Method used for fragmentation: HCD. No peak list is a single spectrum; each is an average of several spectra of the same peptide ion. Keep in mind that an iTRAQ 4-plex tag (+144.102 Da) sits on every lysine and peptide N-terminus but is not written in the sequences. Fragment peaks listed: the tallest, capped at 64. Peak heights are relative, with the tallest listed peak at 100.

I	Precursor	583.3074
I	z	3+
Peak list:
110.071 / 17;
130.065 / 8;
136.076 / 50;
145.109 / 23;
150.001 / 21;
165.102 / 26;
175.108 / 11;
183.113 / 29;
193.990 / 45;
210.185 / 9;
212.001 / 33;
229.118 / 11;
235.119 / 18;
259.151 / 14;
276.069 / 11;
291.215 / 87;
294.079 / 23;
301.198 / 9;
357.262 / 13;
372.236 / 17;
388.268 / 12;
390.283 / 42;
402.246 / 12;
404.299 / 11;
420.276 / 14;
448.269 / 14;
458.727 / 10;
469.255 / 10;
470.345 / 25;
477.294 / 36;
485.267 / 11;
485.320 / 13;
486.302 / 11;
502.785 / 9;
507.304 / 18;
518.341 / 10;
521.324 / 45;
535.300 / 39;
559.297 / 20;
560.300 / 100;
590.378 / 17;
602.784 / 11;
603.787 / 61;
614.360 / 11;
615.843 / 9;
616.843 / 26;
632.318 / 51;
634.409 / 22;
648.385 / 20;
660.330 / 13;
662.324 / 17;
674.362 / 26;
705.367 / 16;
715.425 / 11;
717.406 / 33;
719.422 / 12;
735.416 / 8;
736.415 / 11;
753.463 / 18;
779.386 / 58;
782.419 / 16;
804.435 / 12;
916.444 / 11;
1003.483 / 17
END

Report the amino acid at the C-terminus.
R, arginine.

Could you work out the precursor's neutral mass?
The expression (m/z − 1.00728) × 3 evaluates to 1746.900 Da.

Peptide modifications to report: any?
No modifications to list.

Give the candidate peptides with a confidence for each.
1. NIYLSPHFYFFR | near certain, 99%

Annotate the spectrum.
mz,ion
110.071,immonium H
136.076,immonium Y
145.109,intact tag
259.151,b1+
372.236,b2+
458.727,y6++
469.255,y3+
485.267,b7++
507.304,a3+
535.300,b3+
632.318,y4+
648.385,b4+
717.406,b5-H2O+
735.416,b5+
779.386,y5+
916.444,y6+

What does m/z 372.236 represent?
At m/z 372.236: b2+, corresponding to the first 2 residues (NI), charge 1+.